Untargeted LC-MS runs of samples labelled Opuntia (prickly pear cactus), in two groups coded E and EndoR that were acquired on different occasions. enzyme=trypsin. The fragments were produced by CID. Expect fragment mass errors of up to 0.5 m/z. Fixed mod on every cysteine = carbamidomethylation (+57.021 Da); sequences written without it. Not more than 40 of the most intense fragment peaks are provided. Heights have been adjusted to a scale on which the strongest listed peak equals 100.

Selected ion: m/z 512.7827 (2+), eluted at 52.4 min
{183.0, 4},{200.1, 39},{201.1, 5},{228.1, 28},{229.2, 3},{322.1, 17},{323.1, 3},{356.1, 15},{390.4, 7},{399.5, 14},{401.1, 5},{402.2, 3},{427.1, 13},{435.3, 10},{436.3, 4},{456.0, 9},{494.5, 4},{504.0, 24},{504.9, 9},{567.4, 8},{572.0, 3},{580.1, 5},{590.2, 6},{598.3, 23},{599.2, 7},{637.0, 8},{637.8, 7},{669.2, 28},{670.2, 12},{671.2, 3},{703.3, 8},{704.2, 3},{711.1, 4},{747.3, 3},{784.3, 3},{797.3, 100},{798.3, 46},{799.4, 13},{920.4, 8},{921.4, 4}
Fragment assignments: 200.1 is a2, 228.1 is b2, 322.1 is y2, 356.1 is b3, 399.5 is y6(2+), 427.1 is b4, 435.3 is y3, 436.3 is y3 13C, 456.0 is y7(2+), 504.0 is precursor-H2O(2+), 590.2 is b5, 598.3 is y4, 599.2 is y4 13C, 669.2 is y5, 670.2 is y5 13C, 703.3 is b6, 704.2 is b6 13C, 797.3 is y6, 798.3 is y6 13C
Possible identities:
* NIQAYLFR | 99%
Modified residues: none; Theoretical neutral mass: 1023.5502 Da; Intensity explained: 78%; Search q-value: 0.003; Neutral mass: 1023.551 Da